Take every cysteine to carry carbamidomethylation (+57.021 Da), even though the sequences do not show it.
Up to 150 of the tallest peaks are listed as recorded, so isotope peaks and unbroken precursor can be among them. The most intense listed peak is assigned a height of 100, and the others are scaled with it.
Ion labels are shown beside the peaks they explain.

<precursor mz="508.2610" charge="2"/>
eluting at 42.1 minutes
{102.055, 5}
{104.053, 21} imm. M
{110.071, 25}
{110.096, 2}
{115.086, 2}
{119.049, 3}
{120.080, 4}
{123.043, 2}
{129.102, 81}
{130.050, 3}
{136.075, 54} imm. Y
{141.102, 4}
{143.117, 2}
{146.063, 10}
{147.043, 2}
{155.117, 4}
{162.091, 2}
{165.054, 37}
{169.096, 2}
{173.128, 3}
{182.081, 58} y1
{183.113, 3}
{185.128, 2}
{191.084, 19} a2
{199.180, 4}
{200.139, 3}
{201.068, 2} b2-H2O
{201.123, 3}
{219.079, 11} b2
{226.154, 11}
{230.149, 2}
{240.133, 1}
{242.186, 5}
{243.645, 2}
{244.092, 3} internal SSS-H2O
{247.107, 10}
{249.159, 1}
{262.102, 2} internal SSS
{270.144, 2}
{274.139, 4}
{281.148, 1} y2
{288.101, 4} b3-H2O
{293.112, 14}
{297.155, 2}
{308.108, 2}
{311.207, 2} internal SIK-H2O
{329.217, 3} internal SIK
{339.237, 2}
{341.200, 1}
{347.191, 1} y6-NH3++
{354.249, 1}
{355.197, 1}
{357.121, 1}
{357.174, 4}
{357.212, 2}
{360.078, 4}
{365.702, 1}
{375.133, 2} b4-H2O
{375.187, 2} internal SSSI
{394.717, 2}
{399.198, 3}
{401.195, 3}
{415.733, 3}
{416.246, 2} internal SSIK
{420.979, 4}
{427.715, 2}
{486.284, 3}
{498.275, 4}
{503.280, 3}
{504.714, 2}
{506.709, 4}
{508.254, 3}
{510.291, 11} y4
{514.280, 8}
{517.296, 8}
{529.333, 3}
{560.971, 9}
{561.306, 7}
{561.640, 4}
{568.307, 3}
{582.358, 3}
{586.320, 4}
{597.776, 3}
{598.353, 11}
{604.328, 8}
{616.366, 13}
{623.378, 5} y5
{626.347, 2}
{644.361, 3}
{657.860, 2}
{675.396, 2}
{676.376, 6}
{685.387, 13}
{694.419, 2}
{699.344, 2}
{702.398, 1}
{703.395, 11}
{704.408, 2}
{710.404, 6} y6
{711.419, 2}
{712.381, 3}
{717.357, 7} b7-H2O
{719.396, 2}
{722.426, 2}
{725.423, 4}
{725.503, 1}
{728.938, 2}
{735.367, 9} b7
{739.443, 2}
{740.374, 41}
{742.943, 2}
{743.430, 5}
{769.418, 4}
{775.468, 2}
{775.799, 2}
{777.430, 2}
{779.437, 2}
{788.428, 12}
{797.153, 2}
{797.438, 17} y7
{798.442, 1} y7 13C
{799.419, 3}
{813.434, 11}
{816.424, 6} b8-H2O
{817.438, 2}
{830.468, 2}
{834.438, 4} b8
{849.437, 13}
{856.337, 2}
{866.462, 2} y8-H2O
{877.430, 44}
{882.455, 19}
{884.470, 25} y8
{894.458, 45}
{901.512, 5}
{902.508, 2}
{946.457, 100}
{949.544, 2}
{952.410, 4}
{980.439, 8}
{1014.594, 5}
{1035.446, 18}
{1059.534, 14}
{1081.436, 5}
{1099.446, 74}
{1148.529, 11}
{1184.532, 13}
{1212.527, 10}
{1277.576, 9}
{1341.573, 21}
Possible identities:
* MSSSIKTVY (confident)
Mods: none | Mass error: +1.8 ppm | Intensity explained: 22% | Bond coverage: 7 of 8 | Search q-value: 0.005 | Protein: Core histone macro-H2A.1 (MACROH2A1, O75367) | Location: 339-347

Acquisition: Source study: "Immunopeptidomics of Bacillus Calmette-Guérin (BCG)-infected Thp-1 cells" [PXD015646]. Conditions of this sample: organism: Homo sapiens infected with Mycobacterium bovis BCG; strain: THP-1; material: macrophage-like cells (PMA-differentiated); treatment: infection with BCG-GFP; extract: HLA class I-bound peptides (W6/32 immunoprecipitation); fraction: pooled even HPLC fractions. These are peptides measured without any protease digest. The measurements were made on Orbitrap Fusion Lumos.